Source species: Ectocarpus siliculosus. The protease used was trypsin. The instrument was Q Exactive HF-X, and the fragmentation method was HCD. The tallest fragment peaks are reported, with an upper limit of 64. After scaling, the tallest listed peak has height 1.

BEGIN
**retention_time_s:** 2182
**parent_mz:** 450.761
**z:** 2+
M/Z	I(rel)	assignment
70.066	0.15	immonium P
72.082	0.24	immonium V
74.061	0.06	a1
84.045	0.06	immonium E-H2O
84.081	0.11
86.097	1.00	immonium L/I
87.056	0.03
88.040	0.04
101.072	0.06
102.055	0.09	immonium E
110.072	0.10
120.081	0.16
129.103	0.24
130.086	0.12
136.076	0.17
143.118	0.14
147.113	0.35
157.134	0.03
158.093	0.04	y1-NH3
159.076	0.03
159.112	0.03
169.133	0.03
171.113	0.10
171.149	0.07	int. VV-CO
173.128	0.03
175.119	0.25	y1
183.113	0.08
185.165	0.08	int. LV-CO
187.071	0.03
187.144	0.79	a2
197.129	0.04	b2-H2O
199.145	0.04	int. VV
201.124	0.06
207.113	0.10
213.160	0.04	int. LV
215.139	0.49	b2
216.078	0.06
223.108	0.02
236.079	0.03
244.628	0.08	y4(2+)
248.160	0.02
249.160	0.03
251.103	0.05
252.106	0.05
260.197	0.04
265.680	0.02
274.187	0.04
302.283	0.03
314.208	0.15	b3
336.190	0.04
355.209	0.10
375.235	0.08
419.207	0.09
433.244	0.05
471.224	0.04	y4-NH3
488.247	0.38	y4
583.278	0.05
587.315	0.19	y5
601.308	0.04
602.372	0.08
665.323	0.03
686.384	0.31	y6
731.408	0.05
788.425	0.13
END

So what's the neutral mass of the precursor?
899.507 Da. Working: subtract the proton mass 1.00728 from the m/z, then multiply by 2.

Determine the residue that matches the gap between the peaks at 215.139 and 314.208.
The interval measures 99.069 and matches valine (V), residue mass 99.068.

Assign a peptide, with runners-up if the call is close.
TLVVPSER
Match confidence: probable